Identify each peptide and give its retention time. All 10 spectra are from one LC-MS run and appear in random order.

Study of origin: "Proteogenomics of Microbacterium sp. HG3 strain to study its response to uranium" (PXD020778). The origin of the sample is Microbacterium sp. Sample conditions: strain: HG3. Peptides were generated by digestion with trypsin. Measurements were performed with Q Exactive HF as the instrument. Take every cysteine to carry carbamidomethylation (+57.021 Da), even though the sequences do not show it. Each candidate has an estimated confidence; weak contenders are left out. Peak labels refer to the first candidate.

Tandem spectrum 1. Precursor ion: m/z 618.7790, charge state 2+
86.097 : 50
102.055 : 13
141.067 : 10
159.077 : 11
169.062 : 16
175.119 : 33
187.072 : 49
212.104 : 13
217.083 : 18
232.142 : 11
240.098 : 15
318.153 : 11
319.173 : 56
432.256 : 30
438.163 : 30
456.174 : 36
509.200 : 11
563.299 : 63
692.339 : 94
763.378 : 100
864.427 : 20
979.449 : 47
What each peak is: 175.119 -> y1, 232.142 -> y2, 319.173 -> y3, 432.256 -> y4, 563.299 -> y5, 692.339 -> y6, 763.378 -> y7, 864.427 -> y8, 979.449 -> y9, 187.072 -> b2, 169.062 -> b2-H2O, 240.098 -> b3-H2O, 456.174 -> b5-H2O, 102.055 -> a1, 159.077 -> a2, 217.083 -> DT internal, 86.097 -> imm. L/I
Candidate: EGADTAEMLSGR
Confidence in the match: 99%
RT: 33.5 min

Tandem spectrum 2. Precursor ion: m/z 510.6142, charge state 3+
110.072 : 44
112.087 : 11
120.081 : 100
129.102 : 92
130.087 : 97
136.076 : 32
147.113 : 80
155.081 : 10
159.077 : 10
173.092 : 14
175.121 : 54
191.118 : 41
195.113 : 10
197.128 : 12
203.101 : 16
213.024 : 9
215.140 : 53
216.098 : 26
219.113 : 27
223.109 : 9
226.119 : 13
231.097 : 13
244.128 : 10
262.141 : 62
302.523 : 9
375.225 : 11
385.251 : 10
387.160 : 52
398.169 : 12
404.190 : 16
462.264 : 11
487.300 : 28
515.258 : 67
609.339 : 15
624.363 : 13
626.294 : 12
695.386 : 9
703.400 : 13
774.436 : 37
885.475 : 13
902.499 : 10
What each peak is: 147.113 -> y1, 262.141 -> y2, 375.225 -> y3, 703.400 -> y6, 774.436 -> y7, 902.499 -> y8, 387.160 -> b3, 515.258 -> b4, 129.102 -> y1-H2O, 130.087 -> y1-NH3, 244.128 -> y2-H2O, 885.475 -> y8-NH3, 112.087 -> imm. R-NH3
Candidate: RDDKIQASQLLDK
Confidence in the match: 99%
RT: 25.6 min

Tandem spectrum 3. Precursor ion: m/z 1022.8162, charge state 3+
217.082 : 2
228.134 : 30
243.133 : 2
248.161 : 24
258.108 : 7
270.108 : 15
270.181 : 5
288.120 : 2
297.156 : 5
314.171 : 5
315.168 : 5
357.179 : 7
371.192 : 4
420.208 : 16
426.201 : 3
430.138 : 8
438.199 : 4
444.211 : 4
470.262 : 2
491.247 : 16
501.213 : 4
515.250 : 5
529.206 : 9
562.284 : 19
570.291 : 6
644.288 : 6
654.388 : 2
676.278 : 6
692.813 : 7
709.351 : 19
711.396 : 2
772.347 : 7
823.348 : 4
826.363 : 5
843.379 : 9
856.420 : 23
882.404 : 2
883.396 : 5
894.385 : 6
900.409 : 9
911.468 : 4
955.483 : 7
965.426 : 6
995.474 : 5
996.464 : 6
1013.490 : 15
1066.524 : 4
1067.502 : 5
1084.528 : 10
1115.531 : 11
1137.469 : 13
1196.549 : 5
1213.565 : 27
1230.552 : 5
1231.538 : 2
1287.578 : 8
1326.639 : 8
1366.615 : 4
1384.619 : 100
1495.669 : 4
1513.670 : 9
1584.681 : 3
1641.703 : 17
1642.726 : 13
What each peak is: 248.161 -> y2, 420.208 -> y4, 491.247 -> y5, 562.284 -> y6, 709.351 -> y7, 856.420 -> y8, 955.483 -> y9, 1115.531 -> y10, 1230.552 -> y11, 1287.578 -> y12, 1384.619 -> y13, 692.813 -> y13++, 1513.670 -> y14, 1584.681 -> y15, 1641.703 -> y16, 228.134 -> b2, 315.168 -> b3, 444.211 -> b4, 515.250 -> b5, 644.288 -> b6, 772.347 -> b7, 843.379 -> b8, 900.409 -> b9, 1013.490 -> b10, 1084.528 -> b11, 1213.565 -> b12, 1326.639 -> b13, 1366.615 -> y13-H2O, 1495.669 -> y14-H2O, 297.156 -> b3-H2O, 426.201 -> b4-H2O, 826.363 -> b8-NH3, 882.404 -> b9-H2O, 883.396 -> b9-NH3, 995.474 -> b10-H2O, 996.464 -> b10-NH3, 1066.524 -> b11-H2O, 1067.502 -> b11-NH3, 1196.549 -> b12-NH3, 217.082 -> SE internal, 243.133 -> EL internal, 258.108 -> EQ internal, 270.108 -> PGD internal, 270.181 -> LVG internal, 288.120 -> SEA internal, 314.171 -> LAE internal, 357.179 -> VGAE internal, 371.192 -> GLAE internal, 430.138 -> PGDC internal, 529.206 -> PGDCV internal, 676.278 -> PGDCVF internal
Candidate: NLSEAEQAGLAELVGAEPGDCVFFAAGDTK
Confidence in the match: 99%
RT: 113.1 min

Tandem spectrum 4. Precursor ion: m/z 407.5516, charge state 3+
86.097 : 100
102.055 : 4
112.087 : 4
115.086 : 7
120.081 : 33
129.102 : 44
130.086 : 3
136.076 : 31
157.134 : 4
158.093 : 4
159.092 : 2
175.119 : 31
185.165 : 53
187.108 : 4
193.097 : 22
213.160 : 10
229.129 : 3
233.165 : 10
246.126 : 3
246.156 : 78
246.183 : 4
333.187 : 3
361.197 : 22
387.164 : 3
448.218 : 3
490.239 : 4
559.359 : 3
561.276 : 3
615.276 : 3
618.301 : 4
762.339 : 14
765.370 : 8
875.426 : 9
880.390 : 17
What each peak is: 175.119 -> y1, 361.197 -> y2, 490.239 -> y3, 561.276 -> y4, 618.301 -> y5, 765.370 -> y6, 880.390 -> y7, 213.160 -> b2, 158.093 -> y1-NH3, 185.165 -> a2, 387.164 -> AEW internal, 448.218 -> KDFG internal, 86.097 -> imm. L/I, 102.055 -> imm. E, 112.087 -> imm. R-NH3, 120.081 -> imm. F, 159.092 -> imm. W
Candidate: VIKDFGAEWR
Confidence in the match: 99%
RT: 43.3 min

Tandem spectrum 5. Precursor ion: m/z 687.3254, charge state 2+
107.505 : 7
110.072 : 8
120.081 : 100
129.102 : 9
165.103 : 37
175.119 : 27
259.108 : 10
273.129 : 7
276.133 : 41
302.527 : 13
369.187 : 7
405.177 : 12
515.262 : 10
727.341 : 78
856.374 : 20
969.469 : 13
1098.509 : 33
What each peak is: 175.119 -> y1, 515.262 -> y4, 727.341 -> y6, 856.374 -> y7, 969.469 -> y8, 1098.509 -> y9, 276.133 -> b2, 405.177 -> b3, 369.187 -> y3-NH3, 259.108 -> b2-NH3, 120.081 -> imm. F
Candidate: FQELEPDENPR
Confidence in the match: 90%
RT: 31.8 min

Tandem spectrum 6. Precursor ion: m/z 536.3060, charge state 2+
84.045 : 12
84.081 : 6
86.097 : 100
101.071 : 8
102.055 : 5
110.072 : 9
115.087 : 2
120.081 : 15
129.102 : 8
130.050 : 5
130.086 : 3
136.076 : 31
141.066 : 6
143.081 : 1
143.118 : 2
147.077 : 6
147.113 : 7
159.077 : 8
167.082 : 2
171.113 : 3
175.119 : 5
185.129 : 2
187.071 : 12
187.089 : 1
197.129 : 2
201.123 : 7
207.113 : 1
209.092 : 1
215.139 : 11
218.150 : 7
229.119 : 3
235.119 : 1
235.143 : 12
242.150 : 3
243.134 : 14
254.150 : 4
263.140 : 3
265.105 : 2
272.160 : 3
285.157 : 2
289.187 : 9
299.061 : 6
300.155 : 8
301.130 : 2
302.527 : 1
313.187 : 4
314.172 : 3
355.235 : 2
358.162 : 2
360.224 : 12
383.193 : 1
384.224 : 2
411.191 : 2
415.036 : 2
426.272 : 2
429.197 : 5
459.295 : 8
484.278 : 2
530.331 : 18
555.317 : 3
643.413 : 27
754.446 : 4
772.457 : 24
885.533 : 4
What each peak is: 147.113 -> y1, 218.150 -> y2, 289.187 -> y3, 360.224 -> y4, 459.295 -> y5, 530.331 -> y6, 643.413 -> y7, 772.457 -> y8, 885.533 -> y9, 187.071 -> b2, 300.155 -> b3, 429.197 -> b4, 129.102 -> y1-H2O, 130.086 -> y1-NH3, 201.123 -> y2-NH3, 754.446 -> y8-H2O, 411.191 -> b4-H2O, 159.077 -> a2, 272.160 -> a3, 115.087 -> AA-CO internal, 143.081 -> AA internal, 143.118 -> AV-CO internal, 171.113 -> AV internal, 185.129 -> LA internal, 215.139 -> IE-CO internal, 229.119 -> DI internal, 242.150 -> AVA internal, 243.134 -> IE internal, 313.187 -> AVAA internal, 314.172 -> ELA internal, 355.235 -> LAVA internal, 358.162 -> DIE internal, 84.045 -> imm. E-H2O, 84.081 -> imm. K-NH3, 86.097 -> imm. L/I, 102.055 -> imm. E
Candidate: ADIELAVAAAK
Confidence in the match: 99%
RT: 48.6 min

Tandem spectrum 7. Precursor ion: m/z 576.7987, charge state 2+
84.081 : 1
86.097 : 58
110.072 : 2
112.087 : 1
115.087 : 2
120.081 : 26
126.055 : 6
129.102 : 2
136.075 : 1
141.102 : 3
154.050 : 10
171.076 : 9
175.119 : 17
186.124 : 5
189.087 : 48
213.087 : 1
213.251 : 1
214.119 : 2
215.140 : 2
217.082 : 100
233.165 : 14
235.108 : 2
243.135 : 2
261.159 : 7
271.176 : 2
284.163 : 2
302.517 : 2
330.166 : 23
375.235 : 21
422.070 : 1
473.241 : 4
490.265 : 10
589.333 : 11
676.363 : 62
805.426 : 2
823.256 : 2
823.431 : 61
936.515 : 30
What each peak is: 175.119 -> y1, 375.235 -> y3, 490.265 -> y4, 589.333 -> y5, 676.363 -> y6, 823.431 -> y7, 936.515 -> y8, 217.082 -> b2, 330.166 -> b3, 271.176 -> y2-NH3, 473.241 -> y4-NH3, 805.426 -> y7-H2O, 189.087 -> a2, 215.140 -> EL-CO internal, 233.165 -> LF-CO internal, 235.108 -> FS internal, 243.135 -> EL internal, 261.159 -> LF internal, 86.097 -> imm. L/I, 112.087 -> imm. R-NH3, 120.081 -> imm. F
Candidate: SELFSVDSLR
Confidence in the match: 99%
RT: 69.2 min

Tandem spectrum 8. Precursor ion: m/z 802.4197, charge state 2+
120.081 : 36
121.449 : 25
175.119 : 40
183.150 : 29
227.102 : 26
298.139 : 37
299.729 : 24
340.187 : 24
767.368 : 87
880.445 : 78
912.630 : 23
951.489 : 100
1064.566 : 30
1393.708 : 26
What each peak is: 175.119 -> y1, 767.368 -> y7, 880.445 -> y8, 951.489 -> y9, 1064.566 -> y10, 1393.708 -> y13, 340.187 -> b3, 183.150 -> a2, 227.102 -> PE internal, 298.139 -> PEA internal
Candidate: LPEAELALAATGYER
Confidence in the match: 99%
RT: 74.5 min

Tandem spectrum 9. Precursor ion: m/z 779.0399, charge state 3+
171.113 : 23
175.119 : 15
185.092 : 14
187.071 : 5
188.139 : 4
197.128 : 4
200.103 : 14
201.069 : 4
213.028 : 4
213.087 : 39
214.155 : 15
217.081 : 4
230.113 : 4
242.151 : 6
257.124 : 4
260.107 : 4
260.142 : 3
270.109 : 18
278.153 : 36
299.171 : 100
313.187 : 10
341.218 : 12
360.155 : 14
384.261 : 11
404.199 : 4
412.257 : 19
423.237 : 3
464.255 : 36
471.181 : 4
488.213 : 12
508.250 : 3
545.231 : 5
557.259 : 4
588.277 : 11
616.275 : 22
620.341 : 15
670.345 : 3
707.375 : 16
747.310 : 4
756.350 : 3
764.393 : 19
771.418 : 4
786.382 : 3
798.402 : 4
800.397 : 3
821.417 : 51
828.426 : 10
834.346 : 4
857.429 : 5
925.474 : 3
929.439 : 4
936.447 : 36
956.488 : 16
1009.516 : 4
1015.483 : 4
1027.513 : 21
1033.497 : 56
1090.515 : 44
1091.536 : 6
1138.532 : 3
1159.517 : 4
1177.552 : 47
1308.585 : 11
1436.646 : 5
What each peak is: 278.153 -> y2, 464.255 -> y4, 620.341 -> y6, 707.375 -> y7, 764.393 -> y8, 821.417 -> y9, 936.447 -> y10, 1033.497 -> y11, 1090.515 -> y12, 1177.552 -> y13, 1308.585 -> y14, 1436.646 -> y16, 171.113 -> b2, 299.171 -> b3, 412.257 -> b4, 828.426 -> b8, 956.488 -> b10, 1027.513 -> b11, 260.142 -> y2-H2O, 1015.483 -> y11-H2O, 508.250 -> y11-H2O++, 1009.516 -> b11-H2O, 384.261 -> a4, 185.092 -> PD-CO internal, 200.103 -> AQ internal, 213.087 -> PD internal, 214.155 -> QL-CO internal, 242.151 -> QL internal, 257.124 -> GAGA internal, 260.107 -> GAM internal, 270.109 -> GPD internal, 313.187 -> AQL internal, 360.155 -> PDF internal, 471.181 -> PDGGSG internal, 488.213 -> PDFGA internal, 545.231 -> PDFGAG internal
Candidate: VAQLPDFGAGAMSGPDGGSGVSVMK
Confidence in the match: 99%
RT: 79.5 min

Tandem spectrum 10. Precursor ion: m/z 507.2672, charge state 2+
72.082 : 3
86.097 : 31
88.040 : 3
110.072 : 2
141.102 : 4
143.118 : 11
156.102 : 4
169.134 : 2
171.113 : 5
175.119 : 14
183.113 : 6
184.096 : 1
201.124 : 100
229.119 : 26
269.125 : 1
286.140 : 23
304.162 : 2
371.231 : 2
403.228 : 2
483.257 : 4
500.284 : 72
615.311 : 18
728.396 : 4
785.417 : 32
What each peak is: 175.119 -> y1, 304.162 -> y2, 403.228 -> y3, 500.284 -> y4, 615.311 -> y5, 728.396 -> y6, 785.417 -> y7, 229.119 -> b2, 286.140 -> b3, 483.257 -> y4-NH3, 88.040 -> a1, 201.124 -> a2, 143.118 -> LG-CO internal, 171.113 -> LG internal, 72.082 -> imm. V, 86.097 -> imm. L/I
Candidate: DLGIDPVER
Confidence in the match: 99%
RT: 49.8 min